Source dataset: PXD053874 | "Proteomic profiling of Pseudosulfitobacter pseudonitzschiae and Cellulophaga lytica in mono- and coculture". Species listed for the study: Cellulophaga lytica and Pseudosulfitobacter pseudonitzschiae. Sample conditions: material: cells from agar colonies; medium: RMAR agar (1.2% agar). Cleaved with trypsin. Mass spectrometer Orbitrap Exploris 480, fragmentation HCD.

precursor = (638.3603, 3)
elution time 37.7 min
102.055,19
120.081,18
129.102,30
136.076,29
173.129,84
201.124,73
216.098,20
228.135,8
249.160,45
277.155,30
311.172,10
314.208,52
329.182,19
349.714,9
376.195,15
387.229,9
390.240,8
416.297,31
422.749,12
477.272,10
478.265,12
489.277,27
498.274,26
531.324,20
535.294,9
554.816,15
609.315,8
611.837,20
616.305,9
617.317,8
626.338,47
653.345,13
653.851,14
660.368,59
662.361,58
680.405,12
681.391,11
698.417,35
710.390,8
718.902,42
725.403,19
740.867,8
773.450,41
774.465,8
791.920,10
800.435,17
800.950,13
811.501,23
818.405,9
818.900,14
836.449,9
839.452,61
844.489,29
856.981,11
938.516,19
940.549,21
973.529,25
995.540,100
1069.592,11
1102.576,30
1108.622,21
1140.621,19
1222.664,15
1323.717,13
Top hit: SLLYLTNLGVNVHLNSR (0.99)
Modifications: none
Monoisotopic mass: 1912.0530 Da
Bonds covered: 13 of 16
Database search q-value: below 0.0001
Ion assignments: [(995.540, "y9"), (173.129, "a2"), (201.124, "b2"), (839.452, "y7"), (662.361, "y12(2+)"), (314.208, "b3"), (626.338, "y5"), (249.160, "internal LY-CO"), (718.902, "y13(2+)"), (277.155, "internal LY"), (136.076, "imm. Y"), (489.277, "y4"), (498.274, "y9(2+)"), (1108.622, "y10"), (216.098, "internal TN"), (611.837, "y11(2+)"), (725.403, "y6"), (329.182, "internal LTN"), (938.516, "y8"), (800.435, "y14(2+)"), (376.195, "y3"), (1222.664, "y11"), (554.816, "y10(2+)"), (653.851, "y12-NH3(2+)"), (1323.717, "y12"), (856.981, "y15(2+)"), (311.172, "internal LTN-H2O"), (477.272, "b4"), (791.920, "y14-NH3(2+)"), (710.390, "y13-NH3(2+)"), (228.135, "internal NL"), (390.240, "internal LLY"), (609.315, "y5-NH3")]